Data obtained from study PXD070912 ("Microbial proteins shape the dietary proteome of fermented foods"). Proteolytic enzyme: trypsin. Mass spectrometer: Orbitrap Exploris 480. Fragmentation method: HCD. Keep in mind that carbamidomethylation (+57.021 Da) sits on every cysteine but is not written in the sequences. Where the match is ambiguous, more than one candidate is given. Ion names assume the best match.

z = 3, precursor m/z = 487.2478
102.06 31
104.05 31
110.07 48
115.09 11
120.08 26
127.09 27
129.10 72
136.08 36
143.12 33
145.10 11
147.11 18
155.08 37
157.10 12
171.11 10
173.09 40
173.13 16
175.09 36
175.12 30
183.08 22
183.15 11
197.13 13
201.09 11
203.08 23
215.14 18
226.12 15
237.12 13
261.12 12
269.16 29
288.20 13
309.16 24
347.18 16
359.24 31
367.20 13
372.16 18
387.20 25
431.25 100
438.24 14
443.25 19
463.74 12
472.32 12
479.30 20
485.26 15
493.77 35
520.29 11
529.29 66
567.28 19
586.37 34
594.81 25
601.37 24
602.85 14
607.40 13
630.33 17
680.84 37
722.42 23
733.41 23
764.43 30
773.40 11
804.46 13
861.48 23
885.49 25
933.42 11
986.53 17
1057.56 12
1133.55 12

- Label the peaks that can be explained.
  269.16 (y2), 479.30 (y4), 607.40 (y5), 722.42 (y6), 885.49 (y7), 443.25 (y7++), 986.53 (y8), 493.77 (y8++), 1057.56 (y9), 529.29 (y9++), 594.81 (y10++), 630.33 (y11++), 201.09 (b2), 485.26 (y8-NH3++), 520.29 (y9-H2O++), 183.08 (b2-H2O), 102.06 (a1), 173.09 (a2), 104.05 (imm. M), 110.07 (imm. H), 136.08 (imm. Y)

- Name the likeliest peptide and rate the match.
  EAAMATYDKPIHI 0.99